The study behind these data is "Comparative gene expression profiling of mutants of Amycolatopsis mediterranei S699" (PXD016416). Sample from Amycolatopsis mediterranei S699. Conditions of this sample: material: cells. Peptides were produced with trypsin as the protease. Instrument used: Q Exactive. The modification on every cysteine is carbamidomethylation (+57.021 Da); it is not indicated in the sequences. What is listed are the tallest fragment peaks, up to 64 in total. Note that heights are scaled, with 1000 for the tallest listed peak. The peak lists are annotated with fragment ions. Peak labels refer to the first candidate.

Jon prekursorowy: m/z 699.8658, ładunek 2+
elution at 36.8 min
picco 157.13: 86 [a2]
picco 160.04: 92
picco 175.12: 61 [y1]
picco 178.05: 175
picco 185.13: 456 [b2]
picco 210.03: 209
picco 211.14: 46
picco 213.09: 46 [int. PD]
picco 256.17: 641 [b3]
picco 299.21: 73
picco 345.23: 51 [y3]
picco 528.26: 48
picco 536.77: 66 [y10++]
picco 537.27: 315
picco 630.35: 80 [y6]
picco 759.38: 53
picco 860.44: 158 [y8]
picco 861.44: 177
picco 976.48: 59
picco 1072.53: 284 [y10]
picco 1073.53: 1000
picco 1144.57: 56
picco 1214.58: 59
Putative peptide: IAAAPDTEGLDAVR
Probability correct: 99%
PTMs: none
Theoretical neutral mass: 1397.7151 Da
Matched intensity: 45%
Source protein: Transcription-repair-coupling factor (mfd, A0A9R0P5Z1)
Position in protein: 1056-1069
Neutral mass: 1397.717 Da